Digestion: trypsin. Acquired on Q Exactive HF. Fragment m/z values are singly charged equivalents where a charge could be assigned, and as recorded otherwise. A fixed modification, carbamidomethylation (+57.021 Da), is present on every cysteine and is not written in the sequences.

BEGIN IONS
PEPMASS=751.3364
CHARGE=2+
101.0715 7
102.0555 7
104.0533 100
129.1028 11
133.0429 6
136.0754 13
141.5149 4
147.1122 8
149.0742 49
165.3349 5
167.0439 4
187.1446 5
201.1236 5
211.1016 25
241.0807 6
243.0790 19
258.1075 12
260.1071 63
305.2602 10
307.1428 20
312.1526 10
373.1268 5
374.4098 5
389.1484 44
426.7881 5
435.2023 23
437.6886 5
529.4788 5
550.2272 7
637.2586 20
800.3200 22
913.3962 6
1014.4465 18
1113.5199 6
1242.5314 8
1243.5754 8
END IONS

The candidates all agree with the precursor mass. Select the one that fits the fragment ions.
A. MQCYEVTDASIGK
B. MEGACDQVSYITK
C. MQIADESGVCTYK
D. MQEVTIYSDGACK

Chosen: D (MQEVTIYSDGACK).

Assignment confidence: 0.99
Fragment ions: 101.0715 immonium Q | 102.0555 immonium E | 104.0533 immonium M | 129.1028 y1-H2O+ | 133.0429 immonium C(cam) | 136.0754 immonium Y | 147.1122 y1+ | 201.1236 internal VT | 243.0790 b2-NH3+ | 258.1075 internal QE | 260.1071 b2+ | 307.1428 y2+ | 389.1484 b3+ | 435.2023 y4+ | 550.2272 y5+ | 637.2586 y6+ | 800.3200 y7+ | 913.3962 y8+ | 1014.4465 y9+ | 1113.5199 y10+